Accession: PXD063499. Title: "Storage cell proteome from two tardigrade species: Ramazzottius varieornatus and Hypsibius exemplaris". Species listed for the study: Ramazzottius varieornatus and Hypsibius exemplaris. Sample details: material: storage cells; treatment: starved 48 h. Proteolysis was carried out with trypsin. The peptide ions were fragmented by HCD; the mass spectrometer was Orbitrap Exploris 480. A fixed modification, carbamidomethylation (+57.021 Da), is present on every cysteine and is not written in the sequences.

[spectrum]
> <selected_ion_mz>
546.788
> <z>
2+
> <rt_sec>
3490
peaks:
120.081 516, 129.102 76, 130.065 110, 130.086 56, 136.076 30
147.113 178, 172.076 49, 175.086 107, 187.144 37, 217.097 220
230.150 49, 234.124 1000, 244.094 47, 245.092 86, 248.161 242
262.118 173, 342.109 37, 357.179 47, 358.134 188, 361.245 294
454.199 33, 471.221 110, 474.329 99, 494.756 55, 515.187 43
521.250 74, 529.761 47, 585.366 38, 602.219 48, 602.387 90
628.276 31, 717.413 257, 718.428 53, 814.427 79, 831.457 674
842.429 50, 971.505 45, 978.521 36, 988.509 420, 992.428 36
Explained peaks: 120.08 (immonium F) | 129.10 (y1-H2O) | 130.09 (y1-NH3) | 147.11 (y1) | 230.15 (y2-H2O) | 234.12 (a2) | 244.09 (DQ internal) | 245.09 (b2-NH3) | 248.16 (y2) | 262.12 (b2) | 357.18 (DQI internal) | 358.13 (NDQ internal) | 361.25 (y3) | 471.22 (NDQI internal) | 474.33 (y4) | 585.37 (y5-NH3) | 602.22 (b5-NH3) | 602.39 (y5) | 717.41 (y6) | 814.43 (y7-NH3) | 831.46 (y7) | 978.52 (y8)
Likeliest peptide: NFNDQILTK (prob. 0.99)
Mods: none
Calculated monoisotopic mass: 1091.5611 Da
Bond coverage: 8 of 8
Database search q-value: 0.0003
Stretches of unproven order: none